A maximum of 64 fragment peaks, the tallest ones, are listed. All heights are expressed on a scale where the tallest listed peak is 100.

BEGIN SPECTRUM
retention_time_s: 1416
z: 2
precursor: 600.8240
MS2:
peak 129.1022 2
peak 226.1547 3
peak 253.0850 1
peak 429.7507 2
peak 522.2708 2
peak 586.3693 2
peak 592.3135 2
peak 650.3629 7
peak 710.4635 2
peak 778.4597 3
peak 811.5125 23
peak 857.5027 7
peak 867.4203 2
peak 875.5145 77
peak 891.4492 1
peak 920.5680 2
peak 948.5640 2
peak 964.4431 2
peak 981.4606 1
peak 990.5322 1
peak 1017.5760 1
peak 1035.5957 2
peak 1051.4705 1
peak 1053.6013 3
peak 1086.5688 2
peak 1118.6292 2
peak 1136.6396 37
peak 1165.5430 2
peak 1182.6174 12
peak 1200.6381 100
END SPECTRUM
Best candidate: [-17.0265]-QVDPKKRISM[+15.9949]
Confidence: firm
Competing matches: none
Elemental formula: C51H89N15O16S
Matched intensity: 77%
Bonds covered: 7 of 9
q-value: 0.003
Source protein: Maternal embryonic leucine zipper kinase (MELK, Q14680)
Residues: 245-254
Taxon: Homo sapiens
Residues the ladder does not order: Q1-V2, R7-I8
Peak annotations: 253.0850: y2, 522.2708: y4, 650.3629: y5, 778.4597: y6, 875.5145: y7, 990.5322: y8, 948.5640: b8, 1035.5957: b9, 586.3693: y5-CH4SO, 811.5125: y7-CH4SO, 857.5027: y7-H2O, 429.7507: y7-NH3²⁺, 1017.5760: b9-H2O, 920.5680: a8, 592.3135: parent-NH3²⁺, 1200.6381: parent, 710.4635: int PKKRIS

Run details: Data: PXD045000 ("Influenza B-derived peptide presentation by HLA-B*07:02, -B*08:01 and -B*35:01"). The sample was obtained from Homo sapiens. No digest: the peptides were measured without adding a protease. These spectra were measured on Q Exactive.